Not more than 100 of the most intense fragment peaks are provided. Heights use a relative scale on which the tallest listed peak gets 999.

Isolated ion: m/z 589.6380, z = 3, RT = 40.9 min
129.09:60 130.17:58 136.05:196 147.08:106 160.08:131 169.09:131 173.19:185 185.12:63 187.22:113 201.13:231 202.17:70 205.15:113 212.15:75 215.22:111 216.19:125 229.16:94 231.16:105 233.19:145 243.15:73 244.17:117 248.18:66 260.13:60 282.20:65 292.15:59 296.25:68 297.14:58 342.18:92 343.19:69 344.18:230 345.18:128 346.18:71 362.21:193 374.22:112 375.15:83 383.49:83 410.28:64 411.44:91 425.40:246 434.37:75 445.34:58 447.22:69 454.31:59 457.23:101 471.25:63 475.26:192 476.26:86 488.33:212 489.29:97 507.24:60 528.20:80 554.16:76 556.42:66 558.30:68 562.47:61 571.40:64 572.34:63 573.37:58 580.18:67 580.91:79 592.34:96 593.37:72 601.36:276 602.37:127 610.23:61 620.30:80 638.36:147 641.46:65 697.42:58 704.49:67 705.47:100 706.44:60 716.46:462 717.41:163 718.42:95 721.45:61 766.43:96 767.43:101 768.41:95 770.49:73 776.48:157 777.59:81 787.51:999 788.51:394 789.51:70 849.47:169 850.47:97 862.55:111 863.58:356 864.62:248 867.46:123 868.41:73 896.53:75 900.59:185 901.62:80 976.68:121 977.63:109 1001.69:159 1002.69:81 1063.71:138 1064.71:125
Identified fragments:
y1 147.08
y3 374.22
y4 488.33
y5 601.36
y6 716.46
y7 787.51
y8 900.59
y9 1001.69
b2 233.19
b3 362.21
b4 475.26
b5 638.36
b6 766.43
b7 867.46
b7^2 434.37
b12^2 697.42
y7-17 770.49
b3-18 344.18
b4-18 457.23
b5-18 620.30
b7-18 849.47
b7-18^2 425.40
a2 205.15
immonium Y 136.05
y5 M+1 602.37
y6 M+1 717.41
y7 M+1 788.51
b7-18 M+1 850.47
b7 M+1 868.41
y8 M+1 901.62
y9 M+1 1002.69
Possible sequences:
  MTELYQTLADLNNIK: 99%
Modifications: none | Chemical formula: C77H127N19O26S | Monoisotopic mass: 1765.8920 Da | Mass error: +0.1 ppm | Explained intensity: 47% | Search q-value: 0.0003 | Species: Mus musculus | Measured neutral mass: 1765.892 Da | Order taken from the database: M1-T2, N13-I14

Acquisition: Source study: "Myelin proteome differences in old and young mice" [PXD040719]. Species sampled: Mus musculus. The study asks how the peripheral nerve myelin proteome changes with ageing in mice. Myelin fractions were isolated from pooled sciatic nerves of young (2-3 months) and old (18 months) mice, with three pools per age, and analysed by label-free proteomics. The sample: strain: C57BL/6J; material: sciatic nerve myelin fraction (pooled nerves); extract: myelin isolated by sucrose gradient ultracentrifugation. The digestion used trypsin. The peptide ions were fragmented by HCD; the mass spectrometer was Orbitrap Fusion Lumos. Fragments were measured at unit resolution, so match them within 0.5 m/z.